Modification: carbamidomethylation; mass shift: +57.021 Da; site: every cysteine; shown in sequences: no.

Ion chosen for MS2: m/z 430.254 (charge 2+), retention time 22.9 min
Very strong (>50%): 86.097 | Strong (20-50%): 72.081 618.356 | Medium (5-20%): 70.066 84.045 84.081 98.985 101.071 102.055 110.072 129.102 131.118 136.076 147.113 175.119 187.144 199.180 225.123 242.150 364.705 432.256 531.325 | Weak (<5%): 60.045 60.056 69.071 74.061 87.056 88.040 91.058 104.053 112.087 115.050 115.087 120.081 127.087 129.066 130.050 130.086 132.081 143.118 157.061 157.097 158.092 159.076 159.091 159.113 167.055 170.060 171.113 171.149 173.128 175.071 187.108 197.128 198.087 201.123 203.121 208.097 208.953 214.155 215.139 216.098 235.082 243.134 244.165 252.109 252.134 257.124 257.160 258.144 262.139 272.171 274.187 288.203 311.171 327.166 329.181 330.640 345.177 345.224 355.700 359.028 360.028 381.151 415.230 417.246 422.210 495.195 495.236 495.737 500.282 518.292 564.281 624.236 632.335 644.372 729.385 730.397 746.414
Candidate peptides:
1) IQSVSAVR - 99%
Modified residues: none
Molecular formula: C36H66N12O12
Share of listed intensity explained: 54%
Backbone bonds with an ion: 7 of 7
Source protein: Threonine synthase-like 2 (THNSL2, A0A671Y9U6)
Taxon: Sparus aurata
Precursor neutral mass: 858.493 Da
Labelled peaks:
- immonium S, 60.05
- immonium V, 72.08
- immonium Q-NH3, 84.05
- immonium L/I, 86.10
- immonium Q, 101.07
- immonium R-NH3, 112.09
- internal AV-CO, 143.12
- y1-NH3, 158.09
- internal SA, 159.08
- internal SV-CO, 159.11
- internal AV, 171.11
- y1, 175.12
- internal SV, 187.11
- internal QS-H2O, 198.09
- a2, 214.16
- internal QS, 216.10
- b2-NH3, 225.12
- b2, 242.15
- y2-NH3, 257.16
- internal VSA, 258.14
- y2, 274.19
- b3-H2O, 311.17
- b3, 329.18
- internal SVSA, 345.18
- y3, 345.22
- y7-H2O(2+), 364.71
- y4-NH3, 415.23
- y4, 432.26
- y5, 531.33
- y6, 618.36
- y7-NH3, 729.39
- y7, 746.41

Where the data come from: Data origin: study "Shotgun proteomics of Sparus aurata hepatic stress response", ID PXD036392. In terms of species, the sample is from Sparus aurata. Experimental condition: material: liver; trial: overcrowding; time: 54 days. Proteolytic enzyme: trypsin. Recorded on Q Exactive.